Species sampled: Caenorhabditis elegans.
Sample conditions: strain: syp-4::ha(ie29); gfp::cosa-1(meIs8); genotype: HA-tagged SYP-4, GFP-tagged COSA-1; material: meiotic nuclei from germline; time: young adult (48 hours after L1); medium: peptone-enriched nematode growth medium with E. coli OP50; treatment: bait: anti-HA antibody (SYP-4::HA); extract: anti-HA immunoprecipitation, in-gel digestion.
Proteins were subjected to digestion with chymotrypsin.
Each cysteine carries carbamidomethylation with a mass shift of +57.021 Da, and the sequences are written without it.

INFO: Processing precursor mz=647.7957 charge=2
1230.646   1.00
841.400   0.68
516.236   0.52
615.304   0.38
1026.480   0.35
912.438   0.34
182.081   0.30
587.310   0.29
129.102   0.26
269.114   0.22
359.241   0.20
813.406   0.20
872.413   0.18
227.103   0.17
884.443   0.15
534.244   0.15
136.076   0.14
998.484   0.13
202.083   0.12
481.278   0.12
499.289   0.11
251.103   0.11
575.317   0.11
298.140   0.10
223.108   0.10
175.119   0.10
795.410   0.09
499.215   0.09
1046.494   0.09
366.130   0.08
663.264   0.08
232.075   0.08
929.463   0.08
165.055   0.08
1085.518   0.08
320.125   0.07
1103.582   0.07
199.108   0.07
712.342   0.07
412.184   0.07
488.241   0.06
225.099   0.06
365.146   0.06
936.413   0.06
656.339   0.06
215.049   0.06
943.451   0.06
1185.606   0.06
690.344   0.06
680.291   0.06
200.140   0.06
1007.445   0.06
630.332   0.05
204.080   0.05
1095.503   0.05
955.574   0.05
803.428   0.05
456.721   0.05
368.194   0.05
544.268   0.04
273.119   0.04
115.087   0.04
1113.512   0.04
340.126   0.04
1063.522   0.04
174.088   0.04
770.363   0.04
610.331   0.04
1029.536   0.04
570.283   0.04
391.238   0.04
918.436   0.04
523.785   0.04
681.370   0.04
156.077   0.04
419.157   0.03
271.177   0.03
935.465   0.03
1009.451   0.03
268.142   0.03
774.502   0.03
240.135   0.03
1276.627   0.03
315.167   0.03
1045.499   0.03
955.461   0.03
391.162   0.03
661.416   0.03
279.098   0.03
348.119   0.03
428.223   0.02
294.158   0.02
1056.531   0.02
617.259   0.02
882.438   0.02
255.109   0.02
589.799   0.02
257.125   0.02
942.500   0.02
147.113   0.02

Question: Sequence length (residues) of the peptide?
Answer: It contains 11 residues.

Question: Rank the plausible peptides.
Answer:
  ACQRVPEANSY (very high, 99%)

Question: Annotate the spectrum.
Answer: 136.076 imm Y, 174.088 NS-CO internal, 182.081 y1, 199.108 PE-CO internal, 202.083 NS internal, 204.080 a2, 227.103 PE internal, 232.075 b2, 251.103 y2-H2O, 255.109 ANS-H2O internal, 269.114 y2, 273.119 ANS internal, 298.140 PEA internal, 365.146 y3-H2O, 366.130 y3-NH3, 412.184 PEAN internal, 456.721 b8 2+, 488.241 a4, 499.215 PEANS internal, 516.236 b4, 544.268 CQRV internal, 587.310 a5, 615.304 b5, 663.264 y6-NH3, 680.291 y6, 813.406 a7, 841.400 b7, 884.443 a8, 912.438 b8, 918.436 y8-NH3, 935.465 y8, 998.484 a9, 1009.451 b9-NH3, 1026.480 b9, 1045.499 y9-H2O, 1046.494 y9-NH3, 1063.522 y9, 1085.518 a10, 1095.503 b10-H2O, 1113.512 b10

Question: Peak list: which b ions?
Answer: b2, b4, b5, b7, b8, b9 and b10.

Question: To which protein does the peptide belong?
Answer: Dihydrolipoyllysine-residue acetyltransferase component of pyruvate dehydrogenase complex, mitochondrial (dlat-1, Q19749), residues 347 to 357.

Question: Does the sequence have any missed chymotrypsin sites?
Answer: Zero.

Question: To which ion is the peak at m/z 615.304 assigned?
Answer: m/z 615.304 is assigned as b5, that is, the first 5 residues (ACQRV), charge 1+.